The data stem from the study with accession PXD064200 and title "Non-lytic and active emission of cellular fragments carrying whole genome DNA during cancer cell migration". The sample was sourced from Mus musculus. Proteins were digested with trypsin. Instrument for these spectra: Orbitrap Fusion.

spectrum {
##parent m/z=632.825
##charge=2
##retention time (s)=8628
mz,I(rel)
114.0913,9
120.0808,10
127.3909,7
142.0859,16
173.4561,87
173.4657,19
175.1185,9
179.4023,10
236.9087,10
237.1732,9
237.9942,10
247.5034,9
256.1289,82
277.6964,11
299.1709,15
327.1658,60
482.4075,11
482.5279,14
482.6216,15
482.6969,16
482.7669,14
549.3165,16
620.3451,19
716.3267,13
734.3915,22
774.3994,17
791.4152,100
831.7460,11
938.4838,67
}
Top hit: (+27.99)-LNAFGNAFLNR (high)
Elemental formula: C57H85N17O16; Bond coverage: 8 of 10; Measured neutral mass: 1263.635 Da
What each peak is:
a1	114.09
imm(F)	120.08
b1	142.09
y1	175.12
b2	256.13
a3	299.17
b3	327.17
y4	549.32
y5	620.35
y6	734.39
y7	791.42
y8	938.48